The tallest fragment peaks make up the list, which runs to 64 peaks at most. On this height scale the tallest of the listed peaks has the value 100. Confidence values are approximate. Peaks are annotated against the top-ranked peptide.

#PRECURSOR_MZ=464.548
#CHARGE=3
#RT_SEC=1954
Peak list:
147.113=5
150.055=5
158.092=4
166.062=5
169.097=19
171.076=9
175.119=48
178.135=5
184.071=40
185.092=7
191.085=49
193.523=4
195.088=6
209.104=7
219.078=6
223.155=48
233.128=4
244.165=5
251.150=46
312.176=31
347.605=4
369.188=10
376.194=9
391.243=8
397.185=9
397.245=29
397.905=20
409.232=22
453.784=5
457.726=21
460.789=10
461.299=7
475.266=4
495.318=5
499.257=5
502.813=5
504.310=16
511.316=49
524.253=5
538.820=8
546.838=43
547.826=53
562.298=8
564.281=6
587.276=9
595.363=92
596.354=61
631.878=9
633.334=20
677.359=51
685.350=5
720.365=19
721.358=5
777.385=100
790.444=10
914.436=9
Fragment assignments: 175.119: y1 +R, 376.194: y3 +NS, 475.266: y4 +V, 562.298: y5 +S, 633.334: y6 +A, 720.365: y7 +S, 777.385: y8 +G, 914.436: y9 +H, 457.726: y9 2+, 587.276: y12 2+ +TSA, 219.078: b2 +SM, 158.092: y1-NH3, 191.085: a2, 397.185: int TSAH
Match: SMTSAHGSASVNSR
Estimated probability: 99%
Formula: C53H90N20O22S | Monoisotopic mass: 1390.6259 Da | Matched intensity: 29% | Bonds covered: 9 of 13 | Precursor neutral mass: 1390.622 Da

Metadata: Origin (species): Homo sapiens. Conditions of this sample: material: primary meningeal cells; extract: tryptic digest, total proteome. Digestion was done with trypsin. Data acquired on Q Exactive HF.